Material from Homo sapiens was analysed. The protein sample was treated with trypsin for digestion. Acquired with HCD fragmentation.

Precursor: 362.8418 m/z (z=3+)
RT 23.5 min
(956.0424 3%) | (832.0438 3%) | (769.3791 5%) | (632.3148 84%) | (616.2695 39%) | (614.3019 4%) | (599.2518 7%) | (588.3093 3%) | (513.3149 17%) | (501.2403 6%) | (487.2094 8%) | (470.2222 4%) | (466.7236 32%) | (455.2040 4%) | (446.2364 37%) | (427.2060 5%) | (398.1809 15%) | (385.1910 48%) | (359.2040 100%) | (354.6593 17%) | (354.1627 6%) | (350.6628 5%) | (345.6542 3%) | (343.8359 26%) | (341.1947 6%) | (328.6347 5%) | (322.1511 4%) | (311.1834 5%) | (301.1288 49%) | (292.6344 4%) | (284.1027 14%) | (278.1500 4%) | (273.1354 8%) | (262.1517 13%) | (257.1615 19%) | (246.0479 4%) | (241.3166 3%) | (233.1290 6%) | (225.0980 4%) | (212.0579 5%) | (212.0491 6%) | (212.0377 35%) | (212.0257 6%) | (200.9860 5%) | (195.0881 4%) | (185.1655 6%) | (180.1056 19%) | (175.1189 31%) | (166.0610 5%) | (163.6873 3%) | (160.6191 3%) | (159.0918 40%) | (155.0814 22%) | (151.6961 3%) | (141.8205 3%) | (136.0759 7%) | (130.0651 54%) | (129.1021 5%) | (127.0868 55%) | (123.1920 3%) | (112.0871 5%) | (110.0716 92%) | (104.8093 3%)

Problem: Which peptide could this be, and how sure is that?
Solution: GPYHWSPSR (secure)

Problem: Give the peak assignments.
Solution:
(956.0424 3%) ? | (832.0438 3%) ? | (769.3791 5%) y6 | (632.3148 84%) y5 | (616.2695 39%) ? | (614.3019 4%) y5-H2O | (599.2518 7%) ? | (588.3093 3%) ? | (513.3149 17%) ? | (501.2403 6%) ? | (487.2094 8%) int YHW | (470.2222 4%) ? | (466.7236 32%) y7²⁺ | (455.2040 4%) b4 | (446.2364 37%) y4 | (427.2060 5%) a4 | (398.1809 15%) int PYH | (385.1910 48%) y6²⁺ | (359.2040 100%) y3 | (354.6593 17%) ? | (354.1627 6%) ? | (350.6628 5%) ? | (345.6542 3%) ? | (343.8359 26%) y8³⁺ | (341.1947 6%) y3-H2O | (328.6347 5%) ? | (322.1511 4%) ? | (311.1834 5%) ? | (301.1288 49%) int YH | (292.6344 4%) ? | (284.1027 14%) ? | (278.1500 4%) ? | (273.1354 8%) int YH-CO | (262.1517 13%) y2 | (257.1615 19%) ? | (246.0479 4%) ? | (241.3166 3%) ? | (233.1290 6%) ? | (225.0980 4%) ? | (212.0579 5%) ? | (212.0491 6%) ? | (212.0377 35%) ? | (212.0257 6%) ? | (200.9860 5%) ? | (195.0881 4%) ? | (185.1655 6%) ? | (180.1056 19%) y3²⁺ | (175.1189 31%) y1 | (166.0610 5%) ? | (163.6873 3%) ? | (160.6191 3%) ? | (159.0918 40%) Imm-W | (155.0814 22%) b2 | (151.6961 3%) ? | (141.8205 3%) ? | (136.0759 7%) Imm-Y | (130.0651 54%) ? | (129.1021 5%) ? | (127.0868 55%) a2 | (123.1920 3%) ? | (112.0871 5%) Imm-R-NH3 | (110.0716 92%) Imm-H | (104.8093 3%) ?